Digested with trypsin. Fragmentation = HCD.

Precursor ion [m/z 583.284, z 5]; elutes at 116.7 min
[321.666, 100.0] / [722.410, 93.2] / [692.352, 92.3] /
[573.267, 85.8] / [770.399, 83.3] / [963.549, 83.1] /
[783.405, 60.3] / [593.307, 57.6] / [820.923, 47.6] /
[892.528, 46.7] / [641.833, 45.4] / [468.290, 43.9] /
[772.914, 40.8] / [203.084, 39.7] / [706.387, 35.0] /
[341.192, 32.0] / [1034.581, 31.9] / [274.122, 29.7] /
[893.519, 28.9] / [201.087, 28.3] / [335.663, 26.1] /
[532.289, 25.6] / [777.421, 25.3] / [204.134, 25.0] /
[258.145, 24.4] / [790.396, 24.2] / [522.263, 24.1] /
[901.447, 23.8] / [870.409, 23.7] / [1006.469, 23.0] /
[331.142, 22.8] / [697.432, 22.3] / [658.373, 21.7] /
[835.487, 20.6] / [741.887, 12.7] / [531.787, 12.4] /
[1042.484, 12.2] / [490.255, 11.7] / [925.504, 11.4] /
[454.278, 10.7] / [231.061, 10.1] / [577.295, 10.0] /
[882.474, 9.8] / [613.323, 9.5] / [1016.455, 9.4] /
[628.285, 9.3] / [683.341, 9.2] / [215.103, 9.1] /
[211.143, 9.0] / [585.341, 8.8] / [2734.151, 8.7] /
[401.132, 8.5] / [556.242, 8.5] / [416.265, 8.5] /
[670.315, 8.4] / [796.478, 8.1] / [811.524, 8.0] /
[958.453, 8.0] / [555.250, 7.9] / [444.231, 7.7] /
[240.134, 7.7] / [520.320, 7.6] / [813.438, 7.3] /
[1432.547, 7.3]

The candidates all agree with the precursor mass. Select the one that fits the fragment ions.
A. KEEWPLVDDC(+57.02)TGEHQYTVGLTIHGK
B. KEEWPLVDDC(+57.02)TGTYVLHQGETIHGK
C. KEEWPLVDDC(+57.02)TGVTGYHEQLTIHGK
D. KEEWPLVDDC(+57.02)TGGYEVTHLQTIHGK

C

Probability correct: 99%
Matched peaks: 204.134 = y2 | 341.192 = y3 | 454.278 = y4 | 796.478 = y7 | 925.504 = y8 | 531.787 = y9++ | 613.323 = y10++ | 641.833 = y11++ | 692.352 = y12++ | 741.887 = y13++ | 770.399 = y14++ | 820.923 = y15++ | 958.453 = y17++ | 258.145 = b2 | 573.267 = b4 | 670.315 = b5 | 335.663 = b5++ | 783.405 = b6 | 882.474 = b7 | 683.341 = y12-H2O++ | 240.134 = b2-H2O | 555.250 = b4-H2O | 556.242 = b4-NH3 | 490.255 = b8-H2O++